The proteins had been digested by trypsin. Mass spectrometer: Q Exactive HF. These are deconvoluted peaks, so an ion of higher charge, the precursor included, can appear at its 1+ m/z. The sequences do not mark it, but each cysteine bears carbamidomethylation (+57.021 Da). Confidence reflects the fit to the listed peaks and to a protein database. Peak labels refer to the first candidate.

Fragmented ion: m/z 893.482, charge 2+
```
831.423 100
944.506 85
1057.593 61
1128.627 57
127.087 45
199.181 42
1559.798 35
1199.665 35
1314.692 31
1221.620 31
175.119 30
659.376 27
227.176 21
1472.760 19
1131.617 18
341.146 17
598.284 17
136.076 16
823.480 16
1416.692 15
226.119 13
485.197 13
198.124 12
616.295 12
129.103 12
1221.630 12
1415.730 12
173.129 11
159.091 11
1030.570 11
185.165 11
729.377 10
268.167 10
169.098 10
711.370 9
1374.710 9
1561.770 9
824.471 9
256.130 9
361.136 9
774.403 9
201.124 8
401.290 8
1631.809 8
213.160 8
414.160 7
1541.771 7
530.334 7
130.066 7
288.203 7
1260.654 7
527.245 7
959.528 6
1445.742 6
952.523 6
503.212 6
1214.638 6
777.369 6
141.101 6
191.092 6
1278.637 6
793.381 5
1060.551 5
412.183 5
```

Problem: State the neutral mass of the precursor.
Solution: 1784.949 Da, obtained as 2 × (m/z − 1.00728).

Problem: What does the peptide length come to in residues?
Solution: 17 residues long.

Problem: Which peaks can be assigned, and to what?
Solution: int(LS-CO) at 173.13 | y1 at 175.12 | a2 at 199.18 | int(LS) at 201.12 | b2 at 227.18 | y2 at 288.20 | int(SGTD) at 361.14 | y3 at 401.29 | y4 at 530.33 | y5 at 659.38 | b8-H2O at 711.37 | b8 at 729.38 | y6 at 774.40 | y7 at 831.42 | y8 at 944.51 | y9 at 1057.59 | y10 at 1128.63 | y11 at 1199.67 | y12 at 1314.69 | y13 at 1415.73 | y14 at 1472.76 | y15-H2O at 1541.77 | y15 at 1559.80

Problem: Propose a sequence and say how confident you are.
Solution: LLSGTDAALLGDEELLR (confidence 99%)

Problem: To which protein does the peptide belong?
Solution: Phenyloxazoline synthase MbtB (mbtB1, A0ABY3YX84), residues 149 to 165.

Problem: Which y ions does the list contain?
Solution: y1, y2, y3, y4, y5, y6, y7, y8, y9, y10, y11, y12, y13, y14 and y15.

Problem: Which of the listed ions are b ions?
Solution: b2 and b8.